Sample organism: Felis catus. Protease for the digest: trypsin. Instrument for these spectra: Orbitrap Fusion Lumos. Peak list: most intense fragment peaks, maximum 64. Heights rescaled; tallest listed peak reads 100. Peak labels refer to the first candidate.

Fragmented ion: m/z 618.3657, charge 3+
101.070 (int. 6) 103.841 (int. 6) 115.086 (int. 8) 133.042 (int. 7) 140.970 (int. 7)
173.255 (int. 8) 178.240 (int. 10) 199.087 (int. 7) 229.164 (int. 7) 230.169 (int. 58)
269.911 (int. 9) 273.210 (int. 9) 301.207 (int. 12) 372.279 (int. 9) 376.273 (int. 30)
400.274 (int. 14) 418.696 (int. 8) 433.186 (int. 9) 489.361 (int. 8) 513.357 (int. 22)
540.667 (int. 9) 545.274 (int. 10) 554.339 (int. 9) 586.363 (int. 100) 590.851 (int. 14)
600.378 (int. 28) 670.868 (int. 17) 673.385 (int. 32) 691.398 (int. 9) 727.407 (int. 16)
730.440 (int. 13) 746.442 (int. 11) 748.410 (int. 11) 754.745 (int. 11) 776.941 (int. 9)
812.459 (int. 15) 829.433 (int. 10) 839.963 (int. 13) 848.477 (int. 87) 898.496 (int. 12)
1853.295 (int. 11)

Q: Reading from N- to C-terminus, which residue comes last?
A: K = lysine.

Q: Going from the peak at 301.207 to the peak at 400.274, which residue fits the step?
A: Between the peaks lies a gap of 99.067, matching valine (V), for which the residue mass is 99.068.

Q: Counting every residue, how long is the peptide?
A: 12 residues in total.

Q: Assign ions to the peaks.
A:
230.17,whole tag
673.39,b4
376.27,y1
513.36,b3
670.87,y9²⁺
727.41,y10²⁺
400.27,b2
590.85,y8²⁺
301.21,b1
898.50,b6
776.94,y11²⁺
273.21,a1
372.28,a2
133.04,imm. C(cam)
101.07,imm. Q

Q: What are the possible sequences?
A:
  (tmt)-AVLC(cam)PQPTRPQK(tmt): very high

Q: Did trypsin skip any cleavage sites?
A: None.